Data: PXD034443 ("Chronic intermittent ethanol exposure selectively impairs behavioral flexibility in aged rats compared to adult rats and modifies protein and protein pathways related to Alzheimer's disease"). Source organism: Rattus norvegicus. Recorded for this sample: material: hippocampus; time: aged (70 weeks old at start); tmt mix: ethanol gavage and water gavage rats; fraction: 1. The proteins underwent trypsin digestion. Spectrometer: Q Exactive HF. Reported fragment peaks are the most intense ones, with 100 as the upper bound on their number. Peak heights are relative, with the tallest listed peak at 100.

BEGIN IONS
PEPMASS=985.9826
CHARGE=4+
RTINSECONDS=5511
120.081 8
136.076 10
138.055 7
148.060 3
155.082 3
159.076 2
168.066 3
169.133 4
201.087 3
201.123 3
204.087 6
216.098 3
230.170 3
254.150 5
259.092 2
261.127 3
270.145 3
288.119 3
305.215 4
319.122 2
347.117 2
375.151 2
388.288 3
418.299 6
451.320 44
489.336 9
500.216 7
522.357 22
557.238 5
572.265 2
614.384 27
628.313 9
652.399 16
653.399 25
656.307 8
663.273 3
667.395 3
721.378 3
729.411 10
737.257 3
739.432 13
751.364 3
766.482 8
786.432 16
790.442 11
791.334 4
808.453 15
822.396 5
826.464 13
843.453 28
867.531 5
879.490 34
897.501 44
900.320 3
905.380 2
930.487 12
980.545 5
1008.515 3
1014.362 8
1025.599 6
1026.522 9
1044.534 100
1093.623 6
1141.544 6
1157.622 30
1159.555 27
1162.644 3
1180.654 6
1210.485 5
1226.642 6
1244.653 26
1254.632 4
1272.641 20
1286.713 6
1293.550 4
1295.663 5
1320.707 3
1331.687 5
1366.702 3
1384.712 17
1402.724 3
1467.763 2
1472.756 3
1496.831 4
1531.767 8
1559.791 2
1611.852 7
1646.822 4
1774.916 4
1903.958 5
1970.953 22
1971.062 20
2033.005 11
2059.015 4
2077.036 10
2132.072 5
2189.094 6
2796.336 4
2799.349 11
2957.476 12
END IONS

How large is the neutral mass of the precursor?
Neutral mass: 3939.901 Da; formula: (m/z − 1.00728) × 4.

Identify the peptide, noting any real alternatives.
  (tmtpro)-LAYSSAM(ox)LSSAESSLDFSQSSSLLNGGSGGDYK(tmtpro) - 0.99

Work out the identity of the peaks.
ion	m/z
b7	1044.534
b6	897.501
y1	451.320
b6-H2O	879.490
b8	1157.622
y5	843.453
y2	614.384
b9	1244.653
y4	786.432
b3	652.399
b5-H2O	808.453
b4	739.432
b5	826.464
y6	930.487
y3	729.411
immonium Y	136.076
b7-H2O	1026.522
b2	489.336
immonium F	120.081
b12	1531.767
b1	418.299
b9-H2O	1226.642
b8-CH4SO	1093.623
y9-NH3	1141.544
b9-CH4SO	1180.654
b10	1331.687
whole tag	305.215
y10-NH3	1254.632
b11	1402.724
internal SQ	216.098
internal M(ox)L	261.127
internal LS	201.123
internal SAE	288.119
internal AE	201.087
internal SSAE	375.151
b12-CH4SO	1467.763
internal SA	159.076

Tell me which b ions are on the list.
b1, b2, b3, b4, b5, b6, b7, b8, b9, b10, b11 and b12.

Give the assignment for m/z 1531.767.
The signal at m/z 1531.767 corresponds to b12, namely the first 12 residues (LAYSSAMLSSAE), charge 1+.

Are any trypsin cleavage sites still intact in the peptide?
Missed cleavages: none.

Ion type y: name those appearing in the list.
y1, y2, y3, y4, y5 and y6.